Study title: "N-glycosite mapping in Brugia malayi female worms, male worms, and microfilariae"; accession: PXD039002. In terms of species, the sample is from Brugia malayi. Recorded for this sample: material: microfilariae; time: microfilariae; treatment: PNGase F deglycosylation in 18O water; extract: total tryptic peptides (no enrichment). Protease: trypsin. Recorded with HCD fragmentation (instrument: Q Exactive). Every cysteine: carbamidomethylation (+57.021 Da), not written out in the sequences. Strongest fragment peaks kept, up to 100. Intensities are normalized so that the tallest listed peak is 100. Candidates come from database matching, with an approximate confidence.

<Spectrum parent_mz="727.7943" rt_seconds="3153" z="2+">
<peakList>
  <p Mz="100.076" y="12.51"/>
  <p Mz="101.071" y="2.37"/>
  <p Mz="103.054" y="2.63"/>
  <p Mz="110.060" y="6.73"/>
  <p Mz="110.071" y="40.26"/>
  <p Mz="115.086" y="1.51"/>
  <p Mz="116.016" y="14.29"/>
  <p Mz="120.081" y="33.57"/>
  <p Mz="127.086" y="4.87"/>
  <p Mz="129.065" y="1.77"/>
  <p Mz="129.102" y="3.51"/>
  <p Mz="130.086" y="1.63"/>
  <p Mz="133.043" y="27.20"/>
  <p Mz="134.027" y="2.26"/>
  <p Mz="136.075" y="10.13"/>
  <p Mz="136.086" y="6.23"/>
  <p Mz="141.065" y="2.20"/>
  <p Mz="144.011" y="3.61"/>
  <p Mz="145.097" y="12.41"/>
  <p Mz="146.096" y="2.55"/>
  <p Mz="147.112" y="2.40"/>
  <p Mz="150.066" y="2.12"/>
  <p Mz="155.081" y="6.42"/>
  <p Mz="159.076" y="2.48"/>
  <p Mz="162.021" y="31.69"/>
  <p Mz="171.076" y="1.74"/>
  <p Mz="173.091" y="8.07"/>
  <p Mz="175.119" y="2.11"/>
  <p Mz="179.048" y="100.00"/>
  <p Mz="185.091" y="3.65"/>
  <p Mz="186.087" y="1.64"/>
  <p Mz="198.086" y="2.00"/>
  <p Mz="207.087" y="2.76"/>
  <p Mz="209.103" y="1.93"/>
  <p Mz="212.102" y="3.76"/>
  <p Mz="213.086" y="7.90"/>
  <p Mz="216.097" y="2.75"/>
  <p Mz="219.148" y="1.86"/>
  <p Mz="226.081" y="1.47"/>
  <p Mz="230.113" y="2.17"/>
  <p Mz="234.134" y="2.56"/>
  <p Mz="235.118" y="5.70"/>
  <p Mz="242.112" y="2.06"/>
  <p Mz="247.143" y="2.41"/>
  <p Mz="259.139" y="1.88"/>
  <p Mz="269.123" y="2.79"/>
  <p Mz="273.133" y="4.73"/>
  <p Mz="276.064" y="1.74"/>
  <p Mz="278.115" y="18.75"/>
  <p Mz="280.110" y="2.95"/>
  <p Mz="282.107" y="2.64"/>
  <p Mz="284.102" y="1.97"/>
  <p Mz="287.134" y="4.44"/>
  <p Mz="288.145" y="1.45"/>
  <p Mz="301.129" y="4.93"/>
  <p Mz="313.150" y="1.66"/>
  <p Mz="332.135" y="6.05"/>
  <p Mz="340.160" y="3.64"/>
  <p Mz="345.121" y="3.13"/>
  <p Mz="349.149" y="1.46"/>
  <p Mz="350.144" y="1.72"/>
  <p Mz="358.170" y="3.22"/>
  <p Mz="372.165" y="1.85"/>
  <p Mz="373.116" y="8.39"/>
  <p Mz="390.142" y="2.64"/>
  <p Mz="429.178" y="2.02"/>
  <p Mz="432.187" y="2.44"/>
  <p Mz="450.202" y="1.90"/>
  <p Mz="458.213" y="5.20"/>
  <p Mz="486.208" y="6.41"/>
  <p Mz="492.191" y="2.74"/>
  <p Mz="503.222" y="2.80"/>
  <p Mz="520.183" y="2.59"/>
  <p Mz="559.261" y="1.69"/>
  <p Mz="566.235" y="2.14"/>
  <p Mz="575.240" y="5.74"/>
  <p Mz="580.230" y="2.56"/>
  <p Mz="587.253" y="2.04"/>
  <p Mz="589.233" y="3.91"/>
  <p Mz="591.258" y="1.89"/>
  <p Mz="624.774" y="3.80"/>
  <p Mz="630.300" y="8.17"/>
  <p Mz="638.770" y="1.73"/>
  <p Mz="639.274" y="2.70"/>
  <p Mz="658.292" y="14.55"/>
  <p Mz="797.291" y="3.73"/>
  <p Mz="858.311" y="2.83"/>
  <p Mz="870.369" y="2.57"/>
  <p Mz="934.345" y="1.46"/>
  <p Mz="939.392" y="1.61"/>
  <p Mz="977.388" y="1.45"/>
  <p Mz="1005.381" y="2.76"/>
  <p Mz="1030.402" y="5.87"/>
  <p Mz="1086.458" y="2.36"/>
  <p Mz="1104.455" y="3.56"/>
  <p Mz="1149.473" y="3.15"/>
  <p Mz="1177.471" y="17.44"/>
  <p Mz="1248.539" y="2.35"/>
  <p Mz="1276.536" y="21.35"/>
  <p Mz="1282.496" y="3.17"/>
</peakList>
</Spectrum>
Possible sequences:
1) ATGGAYHPDCFVC, probability 99%
Chemical formula: C62H87N17O20S2
Error: -1.0 ppm
Explained intensity: 70%
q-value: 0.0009
Protein match: BMA-ZYX-1 (Bma-zyx-1, A0A7I4KHH8)
Protein positions: 89-101
Protein's organism: Brugia malayi
Fragment annotation: internal-GA-CO at 101.07, immonium H at 110.07, immonium F at 120.08, internal-GA at 129.07, immonium C(cam) at 133.04, immonium Y at 136.08, internal-TG-H2O at 141.07, a2+ at 145.10, b2-H2O+ at 155.08, internal-TG at 159.08, b2+ at 173.09, y1+ at 179.05, internal-PD-CO at 185.09, internal-GGA at 186.09, internal-TGG-H2O at 198.09, b3-H2O+ at 212.10, internal-PD at 213.09, internal-TGG at 216.10, internal-FV-CO at 219.15, b3+ at 230.11, internal-HP at 235.12, internal-FV at 247.14, a4+ at 259.14, b4-H2O+ at 269.12, internal-YH-CO at 273.13, internal-DC at 276.06, y2+ at 278.12, b4+ at 287.13, internal-YH at 301.13, b5-H2O+ at 340.16, internal-GGAY at 349.15, internal-HPD at 350.14, b5+ at 358.17, internal-AYH at 372.17, internal-PDC at 373.12, b6-H2O+ at 503.22, internal-PDCF at 520.18, b11-H2O++ at 580.23, b11++ at 589.23, a7+ at 630.30, b12++ at 638.77, b12++ isotope at 639.27, b7+ at 658.29, y6+ at 797.29, b9+ at 870.37, y7+ at 934.35, b10+ at 1030.40, a11+ at 1149.47, b11+ at 1177.47, a12+ at 1248.54, b12+ at 1276.54, y11+ at 1282.50